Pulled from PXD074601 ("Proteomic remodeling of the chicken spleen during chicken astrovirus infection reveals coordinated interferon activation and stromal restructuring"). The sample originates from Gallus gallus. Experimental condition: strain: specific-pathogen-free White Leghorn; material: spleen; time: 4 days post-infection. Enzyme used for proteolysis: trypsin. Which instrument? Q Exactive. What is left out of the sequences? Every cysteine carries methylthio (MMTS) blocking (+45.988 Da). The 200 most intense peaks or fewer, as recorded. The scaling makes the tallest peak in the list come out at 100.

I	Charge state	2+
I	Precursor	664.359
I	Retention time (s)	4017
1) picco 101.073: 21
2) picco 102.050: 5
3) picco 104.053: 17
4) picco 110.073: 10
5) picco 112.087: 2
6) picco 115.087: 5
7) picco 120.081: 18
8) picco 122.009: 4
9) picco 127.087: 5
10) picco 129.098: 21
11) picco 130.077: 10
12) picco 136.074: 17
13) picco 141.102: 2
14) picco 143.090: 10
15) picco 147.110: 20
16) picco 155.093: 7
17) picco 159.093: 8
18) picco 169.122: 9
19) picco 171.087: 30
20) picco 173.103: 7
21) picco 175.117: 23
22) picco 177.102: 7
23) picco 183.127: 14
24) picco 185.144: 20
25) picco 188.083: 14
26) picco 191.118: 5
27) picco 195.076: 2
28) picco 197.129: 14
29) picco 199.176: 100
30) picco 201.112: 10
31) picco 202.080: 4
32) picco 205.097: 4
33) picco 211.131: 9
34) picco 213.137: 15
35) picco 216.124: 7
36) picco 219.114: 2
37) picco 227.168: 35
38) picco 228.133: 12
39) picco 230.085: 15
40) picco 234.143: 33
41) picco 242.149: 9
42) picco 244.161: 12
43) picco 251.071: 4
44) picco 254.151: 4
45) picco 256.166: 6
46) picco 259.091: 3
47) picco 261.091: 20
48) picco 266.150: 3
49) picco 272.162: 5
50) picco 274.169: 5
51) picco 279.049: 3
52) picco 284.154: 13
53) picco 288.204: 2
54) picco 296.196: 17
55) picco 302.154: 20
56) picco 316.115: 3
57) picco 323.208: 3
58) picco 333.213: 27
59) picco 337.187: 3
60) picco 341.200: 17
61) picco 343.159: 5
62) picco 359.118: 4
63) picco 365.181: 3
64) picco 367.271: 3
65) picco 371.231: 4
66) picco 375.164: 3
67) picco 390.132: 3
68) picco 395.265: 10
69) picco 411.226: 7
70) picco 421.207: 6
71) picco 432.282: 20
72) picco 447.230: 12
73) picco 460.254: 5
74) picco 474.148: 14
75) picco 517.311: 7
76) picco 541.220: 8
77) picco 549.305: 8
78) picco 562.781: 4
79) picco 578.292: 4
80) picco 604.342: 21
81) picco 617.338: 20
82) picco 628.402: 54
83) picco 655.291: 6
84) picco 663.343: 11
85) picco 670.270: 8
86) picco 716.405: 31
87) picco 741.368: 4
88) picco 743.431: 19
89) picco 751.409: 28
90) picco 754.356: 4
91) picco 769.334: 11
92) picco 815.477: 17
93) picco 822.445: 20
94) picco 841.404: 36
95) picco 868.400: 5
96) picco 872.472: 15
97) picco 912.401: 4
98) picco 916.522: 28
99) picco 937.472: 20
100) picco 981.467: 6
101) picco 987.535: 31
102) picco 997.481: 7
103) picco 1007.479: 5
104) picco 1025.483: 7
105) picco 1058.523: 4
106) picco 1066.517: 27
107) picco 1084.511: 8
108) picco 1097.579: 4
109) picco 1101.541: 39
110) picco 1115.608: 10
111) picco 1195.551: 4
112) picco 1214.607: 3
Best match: LLNDEDPVVVSK (0.99)
Modified residues: none; Molecular formula: C58H98N14O21; Theoretical neutral mass: 1326.7031 Da; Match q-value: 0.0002; Source protein: Junction plakoglobin (JUP, A0A8V0ZIZ1); Location: 151-162; Measured neutral mass: 1326.703 Da; Order not shown by the fragments: N3-D4, P7-V8, S11-K12
Fragment annotation: {"234.143": "y2", "323.208": "b3-H2O", "333.213": "y3", "432.282": "y4", "628.402": "y6", "743.431": "y7", "872.472": "y8", "1084.511": "y10-NH3", "1101.541": "y10"}
Apparently also in the isolation window: MEEDAFSATAVR/2 at m/z 663.80, with y1 175.117, b2 261.091, b3 390.132, y5 517.311, y6 604.342, y7 751.409, y8 822.445, y9 937.472, y10 1066.517, y11 1195.551